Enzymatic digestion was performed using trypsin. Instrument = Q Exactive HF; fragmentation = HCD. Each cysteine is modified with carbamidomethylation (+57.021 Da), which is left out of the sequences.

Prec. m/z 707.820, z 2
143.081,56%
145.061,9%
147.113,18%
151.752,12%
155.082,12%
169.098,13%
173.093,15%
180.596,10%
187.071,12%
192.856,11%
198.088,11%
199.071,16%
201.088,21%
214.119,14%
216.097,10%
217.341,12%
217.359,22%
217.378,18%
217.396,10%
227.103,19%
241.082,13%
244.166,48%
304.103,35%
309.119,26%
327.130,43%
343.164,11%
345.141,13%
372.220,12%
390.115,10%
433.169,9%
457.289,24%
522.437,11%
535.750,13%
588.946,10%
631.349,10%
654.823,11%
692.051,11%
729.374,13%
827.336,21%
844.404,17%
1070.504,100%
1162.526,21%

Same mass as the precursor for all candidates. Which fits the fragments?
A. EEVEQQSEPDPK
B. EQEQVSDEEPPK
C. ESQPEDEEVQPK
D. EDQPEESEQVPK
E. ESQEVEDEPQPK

Best fit: C
In terms of matched b and y ions, the counts are 2 for A, 2 for B, 8 for C, 2 for D and 6 for E.

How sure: confident, 99%
Ion assignments:
y9+	1070.504
y2+	244.166
b3-H2O+	327.130
y1+	147.113
y7+	844.404
b2-H2O+	199.071
b3+	345.141
y6+	729.374
y9++	535.750
y3+	372.220